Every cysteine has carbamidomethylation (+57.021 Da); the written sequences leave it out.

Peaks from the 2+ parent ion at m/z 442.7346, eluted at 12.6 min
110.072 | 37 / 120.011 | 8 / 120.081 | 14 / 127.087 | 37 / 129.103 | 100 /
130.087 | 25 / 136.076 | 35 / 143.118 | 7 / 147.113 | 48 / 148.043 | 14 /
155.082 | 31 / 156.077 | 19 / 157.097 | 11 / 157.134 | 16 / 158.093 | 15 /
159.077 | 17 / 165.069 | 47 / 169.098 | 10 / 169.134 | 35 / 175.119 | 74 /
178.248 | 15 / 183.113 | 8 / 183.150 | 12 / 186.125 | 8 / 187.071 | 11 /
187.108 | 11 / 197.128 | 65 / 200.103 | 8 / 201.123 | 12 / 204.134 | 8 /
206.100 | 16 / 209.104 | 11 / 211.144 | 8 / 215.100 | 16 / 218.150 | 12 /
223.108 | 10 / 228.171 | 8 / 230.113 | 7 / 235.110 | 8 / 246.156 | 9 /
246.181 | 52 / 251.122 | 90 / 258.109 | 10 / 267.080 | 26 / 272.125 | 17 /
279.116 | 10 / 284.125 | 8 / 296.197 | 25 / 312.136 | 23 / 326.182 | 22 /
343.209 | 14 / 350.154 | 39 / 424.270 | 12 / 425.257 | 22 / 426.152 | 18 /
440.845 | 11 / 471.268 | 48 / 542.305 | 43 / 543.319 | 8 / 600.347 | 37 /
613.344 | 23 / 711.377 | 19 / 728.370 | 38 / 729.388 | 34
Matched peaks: 129.103 is a2, 157.097 is b2, 158.093 is y1-17, 175.119 is y1, 200.103 is internal-AAG, 246.156 is y2, 258.109 is internal-DAA, 272.125 is b3, 326.182 is y3-17, 343.209 is y3, 471.268 is y5, 542.305 is y6, 613.344 is y7, 728.370 is y8
Ranking:
1. GVDAAGAPAR (0.99)
PTMs: none
Intensity explained: 29%
Bonds covered: 7 of 9
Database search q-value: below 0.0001

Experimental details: organism=Moorella thermoacetica ATCC 39073. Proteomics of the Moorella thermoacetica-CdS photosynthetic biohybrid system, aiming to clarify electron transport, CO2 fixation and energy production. Sample details: strain: ATCC 39073. Proteins were cut into peptides with trypsin. The fragmentation method was HCD, and the measurements were made on Orbitrap Fusion Lumos.